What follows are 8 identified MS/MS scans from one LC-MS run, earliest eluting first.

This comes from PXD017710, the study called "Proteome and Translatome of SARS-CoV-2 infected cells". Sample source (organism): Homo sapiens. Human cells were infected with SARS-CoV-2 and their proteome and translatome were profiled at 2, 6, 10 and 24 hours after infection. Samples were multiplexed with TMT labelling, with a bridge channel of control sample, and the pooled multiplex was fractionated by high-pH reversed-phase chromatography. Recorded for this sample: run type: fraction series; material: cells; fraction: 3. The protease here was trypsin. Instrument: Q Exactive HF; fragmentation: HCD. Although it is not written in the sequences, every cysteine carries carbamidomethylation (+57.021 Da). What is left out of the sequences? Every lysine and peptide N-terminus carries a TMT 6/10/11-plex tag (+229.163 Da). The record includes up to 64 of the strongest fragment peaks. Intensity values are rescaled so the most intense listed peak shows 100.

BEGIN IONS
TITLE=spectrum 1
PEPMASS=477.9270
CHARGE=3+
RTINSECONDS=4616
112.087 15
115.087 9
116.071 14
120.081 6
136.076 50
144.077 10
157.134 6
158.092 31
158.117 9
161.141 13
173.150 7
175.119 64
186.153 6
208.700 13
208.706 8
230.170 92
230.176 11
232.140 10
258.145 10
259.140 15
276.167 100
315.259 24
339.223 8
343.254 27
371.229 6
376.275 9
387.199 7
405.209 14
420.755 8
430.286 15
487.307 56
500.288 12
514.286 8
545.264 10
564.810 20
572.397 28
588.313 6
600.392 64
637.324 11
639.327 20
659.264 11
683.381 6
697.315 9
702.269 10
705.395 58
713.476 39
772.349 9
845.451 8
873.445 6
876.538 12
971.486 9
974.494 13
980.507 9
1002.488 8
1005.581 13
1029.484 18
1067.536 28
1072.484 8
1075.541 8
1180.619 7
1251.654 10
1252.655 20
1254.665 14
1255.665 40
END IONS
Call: ISGLIYEETR + a sodium ion in place of a proton (+21.982 Da) (site open), 90%
Protein match: Histone H4 (H4C1, P62805)
Measured neutral mass: 1430.759 Da
Peak identities:
imm(R-17): 112.087
imm(Y): 136.076
y1-17: 158.092
y1: 175.119
tag ion: 230.170
internal-SGL: 258.145
y2-17: 259.140
y2: 276.167
a1: 315.259
b1: 343.254
internal-SGLI: 371.229
y3-18: 387.199
y3: 405.209
b2: 430.286
b3: 487.307
y9^2: 545.264
a4: 572.397
b4: 600.392
y5-17: 702.269
b5: 713.476
b6: 876.538
y8: 1002.488
y9-17: 1072.484

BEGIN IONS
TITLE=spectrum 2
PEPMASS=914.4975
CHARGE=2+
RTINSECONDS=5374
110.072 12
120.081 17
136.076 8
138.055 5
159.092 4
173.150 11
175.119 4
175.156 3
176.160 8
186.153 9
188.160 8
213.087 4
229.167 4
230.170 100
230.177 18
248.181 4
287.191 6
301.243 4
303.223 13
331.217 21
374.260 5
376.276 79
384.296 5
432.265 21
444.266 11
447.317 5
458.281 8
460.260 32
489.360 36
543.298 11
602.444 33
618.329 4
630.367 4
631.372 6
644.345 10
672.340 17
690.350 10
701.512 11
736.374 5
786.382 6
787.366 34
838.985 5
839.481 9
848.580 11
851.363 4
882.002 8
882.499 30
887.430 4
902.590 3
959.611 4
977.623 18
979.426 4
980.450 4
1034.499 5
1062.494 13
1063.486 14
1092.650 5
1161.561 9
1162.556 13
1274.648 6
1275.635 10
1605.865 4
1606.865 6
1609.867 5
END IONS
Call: TEM(ox)EN(deam)EFVLIK, 99%
Share of listed intensity explained: 63%
Protein match: Keratin, type II cytoskeletal 8 (KRT8, P05787)
Measured neutral mass: 1826.980 Da
Peak identities:
imm(F): 120.081
tag ion: 230.170
a1: 303.223
b1: 331.217
y1: 376.276
a2: 432.265
b2: 460.260
y2: 489.360
b3-64: 543.298
y3: 602.444
b4-64: 672.340
y4: 701.512
b5-64: 787.366
y5: 848.580
b5: 851.363
prec-64^2: 882.499
y6-18: 959.611
y6: 977.623
y7: 1092.650
b9-64: 1275.635

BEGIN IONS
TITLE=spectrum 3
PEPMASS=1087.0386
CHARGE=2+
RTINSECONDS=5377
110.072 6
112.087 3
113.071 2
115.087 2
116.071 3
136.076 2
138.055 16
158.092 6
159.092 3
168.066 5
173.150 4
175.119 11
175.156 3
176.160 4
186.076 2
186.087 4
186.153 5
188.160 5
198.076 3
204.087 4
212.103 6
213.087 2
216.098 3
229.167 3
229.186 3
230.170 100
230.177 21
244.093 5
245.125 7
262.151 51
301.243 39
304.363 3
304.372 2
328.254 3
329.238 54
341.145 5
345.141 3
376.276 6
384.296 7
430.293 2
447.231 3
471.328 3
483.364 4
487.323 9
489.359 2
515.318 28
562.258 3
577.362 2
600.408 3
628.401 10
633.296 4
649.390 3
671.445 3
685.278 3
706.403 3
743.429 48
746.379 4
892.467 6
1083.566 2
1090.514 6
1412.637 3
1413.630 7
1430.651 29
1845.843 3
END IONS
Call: VWLDPNETNEIANAN(deam)SR, 85% / VWLDPNETNEIAN(deam)ANSR, 15%
Share of listed intensity explained: 76%
Protein match: Large ribosomal subunit protein eL19 (RPL19, P84098)
Measured neutral mass: 2172.063 Da
Peak identities, taking the likeliest candidate:
imm(R-17): 112.087
y1-17: 158.092
imm(W): 159.092
y1: 175.119
internal-AN: 186.087
internal-PN: 212.103
internal-DP: 213.087
internal-TN: 216.098
tag ion: 230.170
internal-NE: 244.093
y2-17: 245.125
y2: 262.151
a1: 301.243
b1: 329.238
internal-PNE: 341.145
internal-NET: 345.141
a2: 487.323
b2: 515.318
y5: 562.258
a3: 600.408
b3: 628.401
y6: 633.296
internal-PNETNE: 685.278
b4: 743.429
y7: 746.379
b7: 1083.566
y10: 1090.514
y13-18: 1412.637
y13-17: 1413.630
y13: 1430.651

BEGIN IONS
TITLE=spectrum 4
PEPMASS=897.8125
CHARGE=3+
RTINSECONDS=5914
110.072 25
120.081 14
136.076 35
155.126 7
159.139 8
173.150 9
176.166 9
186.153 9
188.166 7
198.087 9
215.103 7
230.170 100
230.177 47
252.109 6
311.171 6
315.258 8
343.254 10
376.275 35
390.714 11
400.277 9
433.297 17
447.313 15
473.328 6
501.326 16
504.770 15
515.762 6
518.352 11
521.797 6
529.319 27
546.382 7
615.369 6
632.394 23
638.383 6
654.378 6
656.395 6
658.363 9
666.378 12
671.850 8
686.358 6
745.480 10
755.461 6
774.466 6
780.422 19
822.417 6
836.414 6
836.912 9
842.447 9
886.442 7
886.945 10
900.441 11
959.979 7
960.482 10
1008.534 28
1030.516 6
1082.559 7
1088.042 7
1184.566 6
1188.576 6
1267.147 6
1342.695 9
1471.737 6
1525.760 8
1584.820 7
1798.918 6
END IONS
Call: LGEHNIDVLEGNEQFINAAK plus a sodium ion in place of a proton (+21.982 Da), site not determined, 90%
Protein match: Trypsin (P00761)
Measured neutral mass: 2690.416 Da
Peak identities:
imm(H): 110.072
imm(F): 120.081
internal-DV: 215.103
tag ion: 230.170
internal-HN: 252.109
a1: 315.258
b1: 343.254
y1: 376.275
b5^2: 390.714
b2: 400.277
y2: 447.313
a3: 501.326
b7^2: 504.770
y3: 518.352
b3: 529.319
y4-17: 615.369
y4: 632.394
a4: 638.383
b4: 666.378
b10^2: 686.358
y5: 745.480
b5: 780.422
b13^2: 836.414
b13^2 isotope: 836.912
y13^2: 842.447
b14^2: 900.441
b7: 1008.534
b16^2: 1030.516
y11: 1471.737
b12-17: 1525.760
y12: 1584.820
y14: 1798.918

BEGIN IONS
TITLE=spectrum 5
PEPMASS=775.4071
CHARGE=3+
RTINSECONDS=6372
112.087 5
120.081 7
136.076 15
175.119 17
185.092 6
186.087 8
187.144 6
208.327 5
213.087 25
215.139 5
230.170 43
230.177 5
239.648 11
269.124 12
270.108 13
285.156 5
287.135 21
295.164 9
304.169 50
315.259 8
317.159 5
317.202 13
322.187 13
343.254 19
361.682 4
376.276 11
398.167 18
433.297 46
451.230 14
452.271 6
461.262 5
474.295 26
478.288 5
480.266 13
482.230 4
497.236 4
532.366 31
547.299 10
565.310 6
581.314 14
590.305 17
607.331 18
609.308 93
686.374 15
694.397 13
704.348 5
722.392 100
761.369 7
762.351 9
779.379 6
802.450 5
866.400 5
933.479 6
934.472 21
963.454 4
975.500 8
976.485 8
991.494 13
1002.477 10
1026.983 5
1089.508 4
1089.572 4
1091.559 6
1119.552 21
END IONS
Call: SYELPDGQVITIGN(deam)ERFR, 99%
Share of listed intensity explained: 71%
Measured neutral mass: 2323.199 Da
Peak identities:
imm(R-17): 112.087
imm(F): 120.081
imm(Y): 136.076
y1: 175.119
internal-PD-28: 185.092
internal-GQ: 186.087
internal-IT-28: 187.144
internal-PD: 213.087
internal-IT: 215.139
tag ion: 230.170
y3^2: 239.648
internal-PDG: 270.108
internal-GQV: 285.156
y4-18^2: 295.164
y4^2: 304.169
b1: 317.202
y2: 322.187
y5^2: 361.682
internal-PDGQ: 398.167
a2: 452.271
y3-17: 461.262
y3: 478.288
b2: 480.266
internal-PDGQV: 497.236
a3: 581.314
y4-17: 590.305
y4: 607.331
b3: 609.308
a4: 694.397
y5-18: 704.348
b4: 722.392
y6-18: 761.369
y6-17: 762.351
y6: 779.379
b6: 934.472
y8-18: 975.500
y8-17: 976.485
b7: 991.494
y9-17: 1089.572
a8: 1091.559
b8: 1119.552

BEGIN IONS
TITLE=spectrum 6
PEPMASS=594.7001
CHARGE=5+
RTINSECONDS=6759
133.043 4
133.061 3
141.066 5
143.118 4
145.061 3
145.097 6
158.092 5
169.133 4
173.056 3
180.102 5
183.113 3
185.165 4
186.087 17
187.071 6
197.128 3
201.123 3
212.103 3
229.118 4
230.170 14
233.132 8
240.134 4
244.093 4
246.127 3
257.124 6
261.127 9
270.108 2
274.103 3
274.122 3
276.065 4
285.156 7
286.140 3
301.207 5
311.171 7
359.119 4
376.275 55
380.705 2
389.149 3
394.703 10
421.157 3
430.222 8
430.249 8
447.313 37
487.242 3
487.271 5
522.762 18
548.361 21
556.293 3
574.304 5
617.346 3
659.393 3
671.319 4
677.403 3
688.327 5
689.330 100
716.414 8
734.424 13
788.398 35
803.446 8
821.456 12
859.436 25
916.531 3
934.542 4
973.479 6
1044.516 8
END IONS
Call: AEGSDVANAVLDGADCIM(ox)LSGETAK via the M+1 peak, 99%
Share of listed intensity explained: 83%
Protein match: Pyruvate kinase PKM (PKM, P14618)
Measured neutral mass: 2968.464 Da (M+1 peak)
Peak identities:
imm(C(cam)): 133.043
internal-GS: 145.061
internal-AN-28: 158.092
internal-DG: 173.056
internal-LS-18: 183.113
internal-AN: 186.087
internal-EG: 187.071
internal-LS: 201.123
internal-LD: 229.118
tag ion: 230.170
internal-IM(ox)-28: 233.132
internal-DGA: 244.093
internal-CI-28: 246.127
internal-ANA: 257.124
internal-IM(ox): 261.127
internal-EGS: 274.103
internal-CI: 274.122
internal-DC: 276.065
internal-VAN: 285.156
internal-DVA: 286.140
b1: 301.207
internal-DGAD: 359.119
y1: 376.275
internal-DCI: 389.149
internal-CIM(ox): 421.157
b2: 430.249
y2: 447.313
b3: 487.271
y3: 548.361
b4-18: 556.293
b4: 574.304
y4-18: 659.393
b5-18: 671.319
y4: 677.403
b5: 689.330
y5-18: 716.414
y5: 734.424
b6: 788.398
y6-18: 803.446
y6: 821.456
b7: 859.436
y7-18: 916.531
y7: 934.542
b8: 973.479
b9: 1044.516

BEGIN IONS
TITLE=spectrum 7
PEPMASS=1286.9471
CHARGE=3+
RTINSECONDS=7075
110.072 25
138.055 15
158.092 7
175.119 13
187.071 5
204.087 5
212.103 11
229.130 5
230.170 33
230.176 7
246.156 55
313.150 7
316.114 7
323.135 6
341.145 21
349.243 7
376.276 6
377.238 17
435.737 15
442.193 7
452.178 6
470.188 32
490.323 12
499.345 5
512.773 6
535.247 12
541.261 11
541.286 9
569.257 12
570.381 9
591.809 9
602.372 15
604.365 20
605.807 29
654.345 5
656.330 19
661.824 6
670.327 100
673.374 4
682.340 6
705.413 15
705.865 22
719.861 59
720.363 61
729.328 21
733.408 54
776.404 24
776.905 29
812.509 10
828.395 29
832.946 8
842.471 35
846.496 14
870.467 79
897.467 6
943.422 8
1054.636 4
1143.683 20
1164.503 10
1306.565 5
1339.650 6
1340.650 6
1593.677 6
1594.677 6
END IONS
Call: FLNEHPGGEEVLLEQAGVDASESFEDVGHSSDAR via the M+2 peak, 99%
Share of listed intensity explained: 80%
Protein match: Cytochrome b5 type B (CYB5B, O43169)
Measured neutral mass: 3857.819 Da (M+2 peak)
Peak identities:
imm(H): 110.072
y1-17: 158.092
y1: 175.119
internal-GE: 187.071
internal-PGG: 212.103
y2-17: 229.130
tag ion: 230.170
y2: 246.156
internal-GEE: 316.114
internal-PGGE: 341.145
a1: 349.243
b1: 377.238
b5^2: 435.737
internal-PGGEE: 470.188
b2: 490.323
b7^2: 512.773
y5: 535.247
b8^2: 541.286
internal-PGGEEV: 569.257
b3: 604.365
b9^2: 605.807
b10^2: 670.327
a4: 705.413
b11^2: 719.861
b11^2 isotope: 720.363
y7: 729.328
b4: 733.408
b12^2: 776.404
b12^2 isotope: 776.905
y8: 828.395
b13^2: 832.946
a5: 842.471
b5: 870.467
b14^2: 897.467
y9: 943.422
y12: 1306.565
b10: 1339.650
b10 isotope: 1340.650
y15: 1593.677
y15 isotope: 1594.677

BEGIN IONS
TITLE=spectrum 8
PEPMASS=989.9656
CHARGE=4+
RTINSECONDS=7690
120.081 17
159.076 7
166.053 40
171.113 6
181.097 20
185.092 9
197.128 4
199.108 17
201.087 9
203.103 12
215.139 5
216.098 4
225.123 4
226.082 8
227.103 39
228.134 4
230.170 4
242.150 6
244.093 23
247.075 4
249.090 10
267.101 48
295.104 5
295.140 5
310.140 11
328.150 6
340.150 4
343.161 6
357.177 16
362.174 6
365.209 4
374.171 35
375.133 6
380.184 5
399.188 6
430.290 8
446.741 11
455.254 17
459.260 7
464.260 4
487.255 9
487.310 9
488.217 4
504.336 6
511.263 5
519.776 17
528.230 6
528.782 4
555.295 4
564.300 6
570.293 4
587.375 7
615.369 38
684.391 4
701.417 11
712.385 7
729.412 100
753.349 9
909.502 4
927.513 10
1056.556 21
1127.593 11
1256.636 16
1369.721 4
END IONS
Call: SLGQNPTEAELQDMINEVDADGNGTIDFPEFLTM(ox), 90%
Share of listed intensity explained: 83%
Protein match: Calmodulin-1 (CALM1, P0DP23)
Measured neutral mass: 3955.833 Da
Peak identities:
imm(F): 120.081
internal-GT: 159.076
y1: 166.053
internal-LG: 171.113
internal-PT-18: 181.097
internal-TI-18: 197.128
internal-PT: 199.108
internal-EA: 201.087
y2-64: 203.103
internal-TI: 215.139
internal-QD-28: 216.098
internal-PE: 227.103
internal-IN: 228.134
tag ion: 230.170
internal-LQ: 242.150
internal-QD: 244.093
internal-DM: 247.075
y2-18: 249.090
y2: 267.101
internal-PTE-18: 310.140
internal-PTE: 328.150
internal-NEV: 343.161
internal-LQD: 357.177
y3-18: 362.174
internal-FPE: 374.171
internal-QDM: 375.133
y3: 380.184
internal-PTEA: 399.188
b2: 430.290
internal-PEFL: 487.255
b3: 487.310
internal-LQDM: 488.217
internal-PTEAE: 528.230
a4: 587.375
b4: 615.369
a5: 701.417
b5-17: 712.385
b5: 729.412
y6: 753.349
b7-18: 909.502
b7: 927.513
b8: 1056.556
b9: 1127.593
b10: 1256.636
b11: 1369.721